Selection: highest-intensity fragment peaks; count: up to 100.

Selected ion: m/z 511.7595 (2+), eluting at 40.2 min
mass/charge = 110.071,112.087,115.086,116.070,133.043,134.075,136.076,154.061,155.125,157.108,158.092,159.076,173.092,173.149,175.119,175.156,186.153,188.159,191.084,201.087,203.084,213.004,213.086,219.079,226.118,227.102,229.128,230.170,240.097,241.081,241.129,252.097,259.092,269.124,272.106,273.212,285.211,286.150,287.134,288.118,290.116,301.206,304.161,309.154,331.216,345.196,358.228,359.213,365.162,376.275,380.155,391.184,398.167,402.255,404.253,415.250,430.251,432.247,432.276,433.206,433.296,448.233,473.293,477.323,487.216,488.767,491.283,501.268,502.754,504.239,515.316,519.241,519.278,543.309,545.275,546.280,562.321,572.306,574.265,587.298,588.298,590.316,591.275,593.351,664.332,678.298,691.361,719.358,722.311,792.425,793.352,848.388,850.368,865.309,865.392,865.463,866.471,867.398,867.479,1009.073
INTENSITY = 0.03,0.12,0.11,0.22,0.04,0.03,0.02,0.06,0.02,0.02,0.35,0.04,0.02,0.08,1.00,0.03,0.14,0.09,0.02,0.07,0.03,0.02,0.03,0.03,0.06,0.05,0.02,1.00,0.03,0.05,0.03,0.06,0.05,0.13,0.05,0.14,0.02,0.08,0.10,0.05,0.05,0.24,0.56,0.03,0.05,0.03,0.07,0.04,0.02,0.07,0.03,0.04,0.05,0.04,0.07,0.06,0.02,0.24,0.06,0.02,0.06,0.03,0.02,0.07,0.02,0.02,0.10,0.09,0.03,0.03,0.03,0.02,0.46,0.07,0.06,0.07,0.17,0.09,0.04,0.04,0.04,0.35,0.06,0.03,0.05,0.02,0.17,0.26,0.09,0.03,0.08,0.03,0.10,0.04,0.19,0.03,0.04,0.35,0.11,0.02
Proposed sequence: [TMT6plex]-AMSAEER (confidence 0.99)
Monoisotopic mass: 1021.5065 Da | Mass error: -2.0 ppm | Explained intensity: 63% | Bonds covered: 6 of 6 | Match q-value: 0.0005 | Taxon: Homo sapiens | Observed mass: 1021.504 Da | Order not shown by the fragments: none
What each peak is:
175.119 → y1
304.161 → y2
433.206 → y3
504.239 → y4
591.275 → y5
722.311 → y6
301.206 → b1
432.247 → b2
519.278 → b3
590.316 → b4
719.358 → b5
157.108 → y1-18
158.092 → y1-17
286.150 → y2-18
287.134 → y2-17
487.216 → y4-17
501.268 → b3-18
572.306 → b4-18
273.212 → a1
404.253 → a2
491.283 → a3
562.321 → a4
691.361 → a5
502.754 → prec-18^2+
159.076 → int. SA
173.092 → int. AE-28
191.084 → int. MS-28
201.087 → int. AE
219.079 → int. MS
241.081 → int. EE-18
259.092 → int. EE
272.106 → int. MSA-18
288.118 → int. SAE
290.116 → int. MSA
112.087 → R-17 immonium
230.170 → intact tag

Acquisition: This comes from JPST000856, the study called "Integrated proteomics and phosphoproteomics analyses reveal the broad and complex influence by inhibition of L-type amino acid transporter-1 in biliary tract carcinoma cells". The analysed material came from Homo sapiens. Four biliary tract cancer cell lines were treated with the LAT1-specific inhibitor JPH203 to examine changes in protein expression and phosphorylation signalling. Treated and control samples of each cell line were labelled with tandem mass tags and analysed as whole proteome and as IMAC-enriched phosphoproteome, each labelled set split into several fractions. Experimental condition: strain: HuCCT1; material: biliary tract cancer cells; extract: whole proteome. The digest was prepared with trypsin. What were the spectra measured on? Q Exactive.